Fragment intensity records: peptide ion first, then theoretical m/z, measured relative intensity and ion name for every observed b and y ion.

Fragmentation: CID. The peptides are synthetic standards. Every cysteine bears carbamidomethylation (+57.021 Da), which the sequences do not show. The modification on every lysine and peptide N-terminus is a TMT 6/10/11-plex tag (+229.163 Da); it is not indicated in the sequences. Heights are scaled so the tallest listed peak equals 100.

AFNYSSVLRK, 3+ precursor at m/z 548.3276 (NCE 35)
188.642 [1] [y1++]
301.207 [4] [b1]
372.768 [1] [y4++]
376.276 [17] [y1]
416.284 [3] [y5++]
448.276 [3] [b2]
532.377 [4] [y2]
541.332 [1] [y7++]
562.319 [15] [b3]
598.353 [5] [y8++]
634.353 [7] [b9++]
645.461 [1] [y3]
671.888 [15] [y9++]
725.382 [8] [b4]
744.529 [100] [y4]
812.414 [4] [b5]
899.446 [7] [b6]
998.514 [4] [b7]
1111.599 [1] [b8]

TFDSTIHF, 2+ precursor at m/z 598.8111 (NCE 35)
303.145 [33] [y2]
331.218 [1] [b1]
416.229 [5] [y3]
433.706 [2] [y7++]
478.286 [1] [b2]
516.272 [95] [b7++]
517.277 [29] [y4]
593.313 [17] [b3]
604.309 [4] [y5]
680.345 [2] [b4]
719.336 [1] [y6]
781.393 [19] [b5]
866.404 [6] [y7]
894.477 [100] [b6]
1031.536 [1] [b7]

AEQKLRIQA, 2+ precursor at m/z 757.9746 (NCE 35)
301.207 [6] [b1]
331.198 [1] [y3]
430.250 [12] [b2]
458.287 [3] [b4++]
479.324 [1] [y6++]
487.299 [7] [y4]
514.829 [6] [b5++]
543.353 [23] [y7++]
558.308 [4] [b3]
592.879 [27] [b6++]
600.383 [7] [y5]
607.875 [4] [y8++]
649.421 [14] [b7++]
713.451 [100] [b8++]
915.566 [6] [b4]
957.641 [5] [y6]
1028.651 [7] [b5]
1085.699 [13] [y7]
1214.742 [10] [y8]
1297.836 [2] [b7]

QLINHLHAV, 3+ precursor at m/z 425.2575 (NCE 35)
189.123 [13] [y2]
288.666 [6] [y5++]
326.182 [7] [y3]
345.688 [8] [y6++]
358.229 [10] [b1]
402.230 [2] [y7++]
418.253 [13] [b5++]
439.266 [9] [y4]
458.772 [2] [y8++]
471.313 [41] [b2]
474.795 [15] [b6++]
543.325 [100] [b7++]
576.325 [11] [y5]
578.843 [75] [b8++]
584.397 [14] [b3]
690.368 [22] [y6]
698.440 [11] [b4]
835.499 [3] [b5]
948.583 [9] [b6]